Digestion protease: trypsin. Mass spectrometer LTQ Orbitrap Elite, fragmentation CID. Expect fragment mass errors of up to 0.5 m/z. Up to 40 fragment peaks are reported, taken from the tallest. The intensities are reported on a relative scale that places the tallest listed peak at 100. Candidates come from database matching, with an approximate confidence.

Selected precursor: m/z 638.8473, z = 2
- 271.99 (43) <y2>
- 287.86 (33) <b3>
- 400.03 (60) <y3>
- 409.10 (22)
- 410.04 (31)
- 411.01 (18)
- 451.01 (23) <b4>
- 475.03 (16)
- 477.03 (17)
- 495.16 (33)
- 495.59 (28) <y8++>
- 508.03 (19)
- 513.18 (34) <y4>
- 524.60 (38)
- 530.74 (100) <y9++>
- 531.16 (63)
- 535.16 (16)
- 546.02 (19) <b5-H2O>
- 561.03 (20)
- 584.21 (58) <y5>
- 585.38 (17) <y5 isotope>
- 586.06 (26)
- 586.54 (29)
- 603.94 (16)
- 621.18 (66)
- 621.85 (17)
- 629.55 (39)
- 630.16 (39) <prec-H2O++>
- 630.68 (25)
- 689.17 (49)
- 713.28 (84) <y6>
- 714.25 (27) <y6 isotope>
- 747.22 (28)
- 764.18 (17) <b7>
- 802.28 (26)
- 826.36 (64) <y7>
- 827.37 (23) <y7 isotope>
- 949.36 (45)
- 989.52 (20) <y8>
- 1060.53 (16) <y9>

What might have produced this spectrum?
SEAYLEALKPR - 99%

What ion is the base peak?
It is y9++ at m/z 530.74: the last 9 residues (AYLEALKPR), charge 2+.

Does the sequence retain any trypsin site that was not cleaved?
Missed cleavages: none.

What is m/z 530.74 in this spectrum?
Ion: y9++. m/z: 530.74. Corresponds to the last 9 residues (AYLEALKPR), charge 2+.